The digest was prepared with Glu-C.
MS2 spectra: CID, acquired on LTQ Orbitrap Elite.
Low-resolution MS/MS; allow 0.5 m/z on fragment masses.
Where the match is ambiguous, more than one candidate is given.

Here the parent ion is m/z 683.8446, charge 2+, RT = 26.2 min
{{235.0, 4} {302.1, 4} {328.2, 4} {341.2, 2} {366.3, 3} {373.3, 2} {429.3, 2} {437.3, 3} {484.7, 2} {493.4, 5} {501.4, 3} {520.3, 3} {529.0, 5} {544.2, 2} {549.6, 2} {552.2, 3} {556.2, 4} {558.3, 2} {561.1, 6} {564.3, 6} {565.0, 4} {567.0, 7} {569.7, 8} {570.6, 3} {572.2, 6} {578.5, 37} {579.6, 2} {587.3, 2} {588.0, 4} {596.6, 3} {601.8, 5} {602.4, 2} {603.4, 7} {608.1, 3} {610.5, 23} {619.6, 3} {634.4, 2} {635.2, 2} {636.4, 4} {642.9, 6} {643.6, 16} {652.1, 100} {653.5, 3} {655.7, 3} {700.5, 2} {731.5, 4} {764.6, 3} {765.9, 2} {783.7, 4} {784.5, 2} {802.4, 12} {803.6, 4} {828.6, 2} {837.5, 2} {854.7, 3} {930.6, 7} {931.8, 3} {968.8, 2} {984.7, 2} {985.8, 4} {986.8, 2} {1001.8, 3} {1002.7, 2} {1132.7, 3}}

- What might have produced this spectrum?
  1) SM[Oxidation]MAKAKKNNVE (prob. 98%)

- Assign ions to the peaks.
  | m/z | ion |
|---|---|
| 610.5 | b11^2 |
| 802.4 | y7 |
| 567.0 | y10^2 |
| 930.6 | y8 |
| 603.4 | y5 |
| 636.4 | b6 |
| 731.5 | y6 |
| 931.8 | y8 isotope |
| 1132.7 | y10 |
| 501.4 | y9^2 |
| 437.3 | b4 |

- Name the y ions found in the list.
  y5, y6, y7, y8, y9 and y10.

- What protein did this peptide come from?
  Phosphoglycerate kinase (pgk1, O60101), residues 265 to 276.

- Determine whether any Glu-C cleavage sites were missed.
  Missed sites: 0.